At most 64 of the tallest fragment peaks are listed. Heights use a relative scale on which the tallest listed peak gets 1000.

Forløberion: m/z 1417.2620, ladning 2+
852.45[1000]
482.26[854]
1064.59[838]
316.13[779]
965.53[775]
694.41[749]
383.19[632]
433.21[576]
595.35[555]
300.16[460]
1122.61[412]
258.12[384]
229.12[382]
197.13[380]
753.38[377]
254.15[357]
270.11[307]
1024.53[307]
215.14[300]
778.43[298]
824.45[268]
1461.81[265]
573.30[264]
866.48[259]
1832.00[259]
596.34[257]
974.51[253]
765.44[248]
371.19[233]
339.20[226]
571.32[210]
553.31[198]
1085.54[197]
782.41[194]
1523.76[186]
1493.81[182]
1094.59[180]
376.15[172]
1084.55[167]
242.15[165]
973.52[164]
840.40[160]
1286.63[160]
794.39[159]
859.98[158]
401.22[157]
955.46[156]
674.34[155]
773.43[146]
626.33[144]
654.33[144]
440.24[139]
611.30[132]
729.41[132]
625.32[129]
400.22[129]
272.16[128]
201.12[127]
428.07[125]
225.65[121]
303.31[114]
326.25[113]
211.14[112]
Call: GELAPGDLVLVLNNSPVAAWAVTLWEV
Confidence in the match: high
Mods: none
Monoisotopic mass: 2832.5062 Da
Intensity explained: 42%
Backbone bonds with an ion: 7 of 26
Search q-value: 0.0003
Source protein: 3-oxoacyl-[acyl-carrier-protein] synthase 3 (fabH1, A0ABY3YY91)
Residues the ladder does not order: G1-L3, P5-L8, L12-L24, W25-V27
Peak labels: [(852.45, "b9"), (482.26, "PGDLV internal"), (1064.59, "b11"), (965.53, "b10"), (383.19, "PGDL internal"), (433.21, "y3"), (595.35, "PGDLVL internal"), (300.16, "b3"), (229.12, "y2-H2O"), (753.38, "b8"), (270.11, "PGD internal"), (824.45, "a9"), (371.19, "b4"), (339.20, "LAPG internal"), (242.15, "VAA internal"), (272.16, "a3")]

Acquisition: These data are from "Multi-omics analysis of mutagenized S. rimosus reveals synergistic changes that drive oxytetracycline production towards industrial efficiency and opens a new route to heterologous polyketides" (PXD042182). Taxon: Streptomyces rimosus subsp. rimosus. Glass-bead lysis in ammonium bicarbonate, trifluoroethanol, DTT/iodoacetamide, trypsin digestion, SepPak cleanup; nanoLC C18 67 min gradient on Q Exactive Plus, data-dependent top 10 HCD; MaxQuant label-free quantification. Recorded for this sample: material: cells. The peptides come from proteins digested with trypsin. The peak lists were processed by MaxQuant, which moves fragments of known charge to their 1+ m/z.